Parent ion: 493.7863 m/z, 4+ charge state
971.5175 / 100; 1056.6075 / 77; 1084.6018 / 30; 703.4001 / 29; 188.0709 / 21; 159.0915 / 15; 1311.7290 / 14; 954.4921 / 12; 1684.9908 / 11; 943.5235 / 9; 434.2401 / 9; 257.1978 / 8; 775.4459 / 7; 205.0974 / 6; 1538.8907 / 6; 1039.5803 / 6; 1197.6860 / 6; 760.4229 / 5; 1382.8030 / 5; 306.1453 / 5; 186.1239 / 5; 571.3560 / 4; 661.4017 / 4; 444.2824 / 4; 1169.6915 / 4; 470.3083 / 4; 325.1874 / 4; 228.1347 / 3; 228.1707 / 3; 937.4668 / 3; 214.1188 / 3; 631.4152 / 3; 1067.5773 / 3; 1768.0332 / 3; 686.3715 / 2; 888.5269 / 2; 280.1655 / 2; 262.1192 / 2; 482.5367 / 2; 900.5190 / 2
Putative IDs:
1. KRRFDGPNIINVKKTW [0.99]
Modified residues: none
Calculated monoisotopic mass: 1971.1166 Da
Precursor error: -0.3 ppm
Bonds covered: 9 of 15
Protein match: Small ribosomal subunit protein uS2 (rps-0, P46769)
Location: 40-55
Precursor neutral mass: 1971.116 Da
Fragment matches:
159.09: immonium W
186.12: int. NV-CO
205.10: y1
214.12: int. NV
228.13: int. NI
228.17: int. VK
257.20: int. KK
306.15: y2
325.19: int. PNI
434.24: y3
470.31: int. NVKK
661.40: y5
686.37: b5-NH3
703.40: b5
760.42: b6
775.45: y6
888.53: y7
943.52: a8
954.49: b8-NH3
971.52: b8
1056.61: a9
1067.58: b9-NH3
1084.60: b9
1169.69: a10
1197.69: b10
1311.73: b11
1538.89: b13
1768.03: b15

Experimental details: Sample origin: Caenorhabditis elegans. The digestion used chymotrypsin.